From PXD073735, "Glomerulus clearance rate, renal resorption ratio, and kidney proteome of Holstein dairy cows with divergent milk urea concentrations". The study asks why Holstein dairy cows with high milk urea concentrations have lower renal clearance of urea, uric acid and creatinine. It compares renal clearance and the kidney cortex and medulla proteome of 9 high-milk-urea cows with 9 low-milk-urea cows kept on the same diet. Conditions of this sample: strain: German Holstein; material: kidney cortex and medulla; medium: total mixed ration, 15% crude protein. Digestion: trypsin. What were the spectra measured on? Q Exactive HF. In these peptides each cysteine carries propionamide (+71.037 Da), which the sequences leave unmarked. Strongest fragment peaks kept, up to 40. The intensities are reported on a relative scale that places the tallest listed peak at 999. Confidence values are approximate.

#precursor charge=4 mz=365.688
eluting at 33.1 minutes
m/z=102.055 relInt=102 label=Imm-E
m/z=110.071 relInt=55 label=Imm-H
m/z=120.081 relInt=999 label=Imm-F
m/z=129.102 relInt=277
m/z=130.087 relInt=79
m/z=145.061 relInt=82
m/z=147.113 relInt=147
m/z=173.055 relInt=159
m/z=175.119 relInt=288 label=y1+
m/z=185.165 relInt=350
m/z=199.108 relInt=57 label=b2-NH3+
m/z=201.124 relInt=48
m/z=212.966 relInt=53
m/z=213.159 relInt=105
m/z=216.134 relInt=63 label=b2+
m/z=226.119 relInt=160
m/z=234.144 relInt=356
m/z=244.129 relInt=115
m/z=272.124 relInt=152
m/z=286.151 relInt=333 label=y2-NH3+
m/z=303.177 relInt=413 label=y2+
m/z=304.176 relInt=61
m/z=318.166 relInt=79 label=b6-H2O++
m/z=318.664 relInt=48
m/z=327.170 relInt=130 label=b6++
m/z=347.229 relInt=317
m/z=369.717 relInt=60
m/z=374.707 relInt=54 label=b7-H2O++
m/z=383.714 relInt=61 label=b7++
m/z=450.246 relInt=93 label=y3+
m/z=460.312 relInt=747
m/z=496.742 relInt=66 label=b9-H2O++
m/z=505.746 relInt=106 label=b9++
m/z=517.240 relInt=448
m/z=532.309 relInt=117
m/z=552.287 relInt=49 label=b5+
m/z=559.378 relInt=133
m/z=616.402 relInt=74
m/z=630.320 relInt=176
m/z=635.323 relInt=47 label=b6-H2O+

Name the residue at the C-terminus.
Arginine (R).

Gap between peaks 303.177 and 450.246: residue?
gap=147.069; residue=phenylalanine (F); residue mass=147.068

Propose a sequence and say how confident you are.
KSQAHTLEDFQR, probability 0.99

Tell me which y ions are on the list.
y1, y2 and y3.

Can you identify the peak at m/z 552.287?
Peak at m/z 552.287, assigned b5+: the first 5 residues (KSQAH), charge 1+.

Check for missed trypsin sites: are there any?
missed=1; after K1.